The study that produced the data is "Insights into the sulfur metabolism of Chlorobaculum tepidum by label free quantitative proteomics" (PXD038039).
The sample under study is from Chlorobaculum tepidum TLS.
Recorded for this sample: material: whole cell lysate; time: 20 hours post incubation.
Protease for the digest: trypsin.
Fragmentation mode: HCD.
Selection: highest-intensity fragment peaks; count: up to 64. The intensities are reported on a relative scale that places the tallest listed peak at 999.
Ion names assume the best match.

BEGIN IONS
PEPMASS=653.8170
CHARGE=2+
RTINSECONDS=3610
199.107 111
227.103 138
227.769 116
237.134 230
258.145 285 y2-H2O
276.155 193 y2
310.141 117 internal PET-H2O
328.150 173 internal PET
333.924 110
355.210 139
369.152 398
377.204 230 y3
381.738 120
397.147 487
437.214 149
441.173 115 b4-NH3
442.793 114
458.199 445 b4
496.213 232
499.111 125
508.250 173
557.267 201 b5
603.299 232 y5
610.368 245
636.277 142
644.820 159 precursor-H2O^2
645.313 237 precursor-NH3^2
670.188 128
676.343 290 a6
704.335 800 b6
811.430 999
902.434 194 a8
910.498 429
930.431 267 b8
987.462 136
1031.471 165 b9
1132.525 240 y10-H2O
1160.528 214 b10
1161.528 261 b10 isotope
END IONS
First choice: REGDVFPETEK, 99%
Chemical formula: C56H87N15O21; Explained intensity: 51%; Cleavages seen: 6 of 10; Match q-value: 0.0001; Protein match: ABC transporter, periplasmic substrate-binding protein (CT0670, Q8KEL8); Protein positions: 92-102; Organism: Chlorobaculum tepidum; Observed mass: 1305.619 Da